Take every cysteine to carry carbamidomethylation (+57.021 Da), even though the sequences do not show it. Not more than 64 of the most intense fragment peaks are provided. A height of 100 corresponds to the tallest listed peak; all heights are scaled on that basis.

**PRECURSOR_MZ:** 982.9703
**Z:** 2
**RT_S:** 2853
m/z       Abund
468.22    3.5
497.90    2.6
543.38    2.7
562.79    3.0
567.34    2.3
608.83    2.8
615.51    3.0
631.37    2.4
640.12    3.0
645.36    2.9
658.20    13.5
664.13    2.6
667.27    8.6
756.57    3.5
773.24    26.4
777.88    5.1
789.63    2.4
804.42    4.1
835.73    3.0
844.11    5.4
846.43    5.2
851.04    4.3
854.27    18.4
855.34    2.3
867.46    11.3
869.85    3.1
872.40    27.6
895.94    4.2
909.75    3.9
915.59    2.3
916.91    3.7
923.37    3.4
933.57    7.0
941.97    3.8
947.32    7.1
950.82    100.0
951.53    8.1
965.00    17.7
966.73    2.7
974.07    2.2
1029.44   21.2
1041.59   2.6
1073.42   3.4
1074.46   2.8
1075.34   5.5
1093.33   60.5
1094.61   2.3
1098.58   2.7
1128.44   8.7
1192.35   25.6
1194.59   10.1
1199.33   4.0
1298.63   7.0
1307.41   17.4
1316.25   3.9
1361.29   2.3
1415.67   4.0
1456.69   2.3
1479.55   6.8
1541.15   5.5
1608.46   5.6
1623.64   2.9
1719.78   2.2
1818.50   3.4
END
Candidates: {"KEVEGDDVPESIM[Oxidation]LEMK": "more likely than not", "KEVEGDDVPESIMLEM[Oxidation]K": "less likely"}
Localization is not certain.
Protein: Heterogeneous nuclear ribonucleoprotein U-like protein 2 (HNRNPUL2, Q1KMD3)
Organism: Homo sapiens
Peaks accounted for (best match):
  1093.33 y9
  872.40 b8
  773.24 b7
  1192.35 y10
  854.27 b8-H2O or y15²⁺
  1307.41 y11
  658.20 b6
  867.46 y7
  667.27 y5
  951.53 b9-H2O
  1298.63 b12
  1479.55 y13
  1075.34 y9-H2O
  468.22 b4-H2O
  640.12 b6-H2O
  1098.58 b10
  543.38 b5

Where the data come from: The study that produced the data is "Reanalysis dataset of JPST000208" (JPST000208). Source species: Homo sapiens. Sample conditions: material: cultured cells; health: colorectal cancer; mixed cell lines: SW480 (non-metastatic) and SW620 (metastatic). Digestion: trypsin. Note that the instrument was LTQ Orbitrap Velos. MS2 resolution: low (0.5 m/z tolerance).